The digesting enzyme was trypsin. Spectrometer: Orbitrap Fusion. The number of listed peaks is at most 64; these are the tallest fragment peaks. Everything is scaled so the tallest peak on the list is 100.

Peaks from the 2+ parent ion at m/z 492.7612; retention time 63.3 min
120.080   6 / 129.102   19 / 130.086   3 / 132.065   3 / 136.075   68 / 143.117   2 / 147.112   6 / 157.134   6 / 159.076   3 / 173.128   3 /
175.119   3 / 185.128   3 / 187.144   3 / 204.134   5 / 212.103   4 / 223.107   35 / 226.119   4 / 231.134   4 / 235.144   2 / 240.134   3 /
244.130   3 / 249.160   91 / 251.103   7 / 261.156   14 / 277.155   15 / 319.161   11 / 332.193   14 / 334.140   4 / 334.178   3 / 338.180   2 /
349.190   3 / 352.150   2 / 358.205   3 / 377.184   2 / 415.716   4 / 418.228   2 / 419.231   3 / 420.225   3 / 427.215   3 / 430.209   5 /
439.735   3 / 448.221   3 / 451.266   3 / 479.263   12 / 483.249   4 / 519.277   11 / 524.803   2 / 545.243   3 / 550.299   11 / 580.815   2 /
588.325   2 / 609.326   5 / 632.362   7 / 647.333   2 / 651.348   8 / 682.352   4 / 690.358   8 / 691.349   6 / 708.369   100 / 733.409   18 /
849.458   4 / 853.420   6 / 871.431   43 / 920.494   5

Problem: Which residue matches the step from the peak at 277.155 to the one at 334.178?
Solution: A difference of 57.023 is observed; it matches glycine (G), residue mass 57.021.

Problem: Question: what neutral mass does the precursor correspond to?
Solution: The calculation (m/z − 1.00728) × 2 returns 983.508 Da.

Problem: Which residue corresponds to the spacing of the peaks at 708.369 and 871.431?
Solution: That is a gap of 163.062, so it matches tyrosine (Y) (residue mass 163.063).

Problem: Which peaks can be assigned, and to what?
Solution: y1 +K = 147.112 | y2 +N = 261.156 | y3 +A = 332.193 | y4 +F = 479.263 | y4(2+) = 240.134 | y5 +A = 550.299 | y6 +T = 651.348 | y7 +G = 708.369 | y8 +Y = 871.431 | b2 +IY = 277.155 | b3 +G = 334.178 | y1-H2O = 129.102 | y1-NH3 = 130.086 | y2-NH3 = 244.130 | y7-H2O = 690.358 | y8-H2O = 853.420 | y8-H2O(2+) = 427.215 | a2 = 249.160 | int(GT) = 159.076 | int(GTAF) = 377.184 | F immonium = 120.080 | Y immonium = 136.075

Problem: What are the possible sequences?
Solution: IYGTAFANK
Certainty: 0.99

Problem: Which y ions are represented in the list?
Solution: y1, y2, y3, y4, y5, y6, y7 and y8.

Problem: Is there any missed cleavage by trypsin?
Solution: No.